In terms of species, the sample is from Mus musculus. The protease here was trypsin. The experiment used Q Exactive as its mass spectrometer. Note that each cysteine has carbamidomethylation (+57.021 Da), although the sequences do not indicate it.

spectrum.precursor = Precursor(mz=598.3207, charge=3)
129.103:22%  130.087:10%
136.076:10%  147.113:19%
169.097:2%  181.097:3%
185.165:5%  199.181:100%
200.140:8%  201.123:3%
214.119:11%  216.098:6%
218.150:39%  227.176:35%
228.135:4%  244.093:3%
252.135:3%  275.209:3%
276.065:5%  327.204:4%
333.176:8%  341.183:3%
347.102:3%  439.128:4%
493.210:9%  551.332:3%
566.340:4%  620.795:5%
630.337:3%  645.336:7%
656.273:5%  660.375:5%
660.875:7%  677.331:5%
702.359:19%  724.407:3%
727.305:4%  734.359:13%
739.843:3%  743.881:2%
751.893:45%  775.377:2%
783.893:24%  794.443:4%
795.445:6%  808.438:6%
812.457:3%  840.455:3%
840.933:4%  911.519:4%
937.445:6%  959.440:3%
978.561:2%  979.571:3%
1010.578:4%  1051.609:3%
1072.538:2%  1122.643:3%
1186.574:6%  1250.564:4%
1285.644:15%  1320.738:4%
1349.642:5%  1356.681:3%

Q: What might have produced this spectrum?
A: LIVNLM(+15.99)RPLAYCDAK (secure, 99%)

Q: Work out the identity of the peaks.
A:
* 129.103 = y1-H2O
* 130.087 = y1-NH3
* 136.076 = Imm-Y
* 147.113 = y1
* 199.181 = a2
* 200.140 = y2-H2O
* 201.123 = y2-NH3
* 214.119 = int(VN)
* 218.150 = y2
* 227.176 = b2
* 228.135 = int(NL)
* 276.065 = int(CD)
* 327.204 = int(IVN)
* 333.176 = y3
* 347.102 = int(CDA)
* 439.128 = int(YCD)
* 493.210 = y4
* 620.795 = y10++
* 645.336 = y11-CH4SO++
* 656.273 = y5
* 677.331 = y11++
* 702.359 = y12-CH4SO++
* 727.305 = y6
* 734.359 = y12++
* 751.893 = y13-CH4SO++
* 775.377 = y13-NH3++
* 783.893 = y13++
* 937.445 = y8

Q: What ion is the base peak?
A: For m/z 199.181, the assignment is a2: the first 2 residues (LI), charge 1+, minus CO.